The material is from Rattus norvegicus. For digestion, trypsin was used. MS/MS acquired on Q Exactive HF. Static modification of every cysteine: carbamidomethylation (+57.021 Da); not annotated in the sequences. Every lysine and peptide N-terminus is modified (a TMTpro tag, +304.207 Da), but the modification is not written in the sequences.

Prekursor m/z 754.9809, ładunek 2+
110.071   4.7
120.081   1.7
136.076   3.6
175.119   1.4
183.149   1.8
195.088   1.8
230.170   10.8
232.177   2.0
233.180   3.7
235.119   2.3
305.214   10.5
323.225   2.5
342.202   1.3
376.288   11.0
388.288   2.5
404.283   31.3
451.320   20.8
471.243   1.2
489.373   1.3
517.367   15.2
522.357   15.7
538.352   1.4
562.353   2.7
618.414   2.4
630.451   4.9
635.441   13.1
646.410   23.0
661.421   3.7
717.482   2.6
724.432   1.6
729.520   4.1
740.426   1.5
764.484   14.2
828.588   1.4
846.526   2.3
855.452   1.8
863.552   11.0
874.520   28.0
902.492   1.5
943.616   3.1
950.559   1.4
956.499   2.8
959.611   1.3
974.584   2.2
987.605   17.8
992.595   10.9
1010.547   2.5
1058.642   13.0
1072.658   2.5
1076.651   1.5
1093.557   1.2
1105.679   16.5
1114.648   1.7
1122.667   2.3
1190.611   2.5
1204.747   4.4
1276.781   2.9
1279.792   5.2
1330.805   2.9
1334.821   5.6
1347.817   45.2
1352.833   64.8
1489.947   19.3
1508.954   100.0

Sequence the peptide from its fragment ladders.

For the precursor at m/z 754.9809 in charge state 2+, the neutral mass is 1507.947 Da.

y series, C-terminal end first, starting from the mass of water plus a proton (19.018):
y1 451.320: +432.302 = K(+304.21)
y2 522.357: +71.037 = A
y3 635.441: +113.084 = L/I
y4 764.484: +129.043 = E
y5 863.552: +99.068 = V
y6 992.595: +129.043 = E
y7 1105.679: +113.084 = L/I
What remains between the final y ion and the whole peptide (MH+)? 403.28 = V with the terminal +304.21

Series: b; read from: N-terminus; start: a proton (1.007):
b1 404.283: +403.276 = V with the terminal +304.21
b2 517.367: +113.084 = L/I
b3 646.410: +129.043 = E
b5 874.520: +228.110 = perhaps D + L/I, or E + V, or M + P (order unknown)
b6 987.605: +113.085 = L/I
b7 1058.642: +71.037 = A
Last b ion to MH+ minus water: 432.30 = K(+304.21)

Spectrum assigned to VIEVELAK (calc. 1507.947 Da). Note that the steps do not separate L from I.

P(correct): 99%
Assigned peaks: 1508.954 prec, 404.283 b1, 874.520 b5, 646.410 b3, 451.320 y1, 987.605 b6, 1105.679 y7, 522.357 y2, 517.367 b2, 764.484 y4, 635.441 y3, 1058.642 b7, 376.288 a1, 863.552 y5, 992.595 y6, 305.214 intact tag, 618.414 a3, 846.526 y5-NH3, 974.584 y6-H2O, 959.611 a6, 342.202 internal IEV, 489.373 a2, 471.243 internal IEVE